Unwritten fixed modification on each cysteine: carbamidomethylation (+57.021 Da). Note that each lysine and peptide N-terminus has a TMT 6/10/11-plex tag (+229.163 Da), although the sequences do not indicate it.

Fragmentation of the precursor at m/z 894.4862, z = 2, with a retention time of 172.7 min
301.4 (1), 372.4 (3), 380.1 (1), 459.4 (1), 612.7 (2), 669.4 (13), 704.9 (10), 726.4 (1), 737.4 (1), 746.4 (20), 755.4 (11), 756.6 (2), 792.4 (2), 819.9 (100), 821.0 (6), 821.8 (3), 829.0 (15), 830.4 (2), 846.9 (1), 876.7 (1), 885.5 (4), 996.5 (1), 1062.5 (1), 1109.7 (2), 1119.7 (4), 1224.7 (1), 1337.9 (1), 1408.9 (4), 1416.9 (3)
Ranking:
1. AAPAEPTELDLATFL (confidence 0.90)
Theoretical neutral mass: 1786.9556 Da
Bond coverage: 5 of 14
Protein: Hyaluronan/mRNA-binding protein domain-containing protein (PAPYR_10430, A0ABQ8U5Z8)
Location: 132-146
Specificity: one end was not made by the enzyme
Identified fragments: 669.4 = b5, 885.5 = p-H2O++, 1408.9 = b12, 1119.7 = y10, 1416.9 = y13, 372.4 = b2, 1109.7 = b9, 1224.7 = b10

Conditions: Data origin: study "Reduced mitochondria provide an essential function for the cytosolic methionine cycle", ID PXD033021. The sample material stems from Paratrimastix pyriformis. Sample details: material: cells; tmt channels: differential centrifugation subcellular fractions (LOPIT). Enzymatic digestion was performed using trypsin. Which instrument and fragmentation? Orbitrap Fusion and CID. Low-resolution MS/MS; allow 0.5 m/z on fragment masses.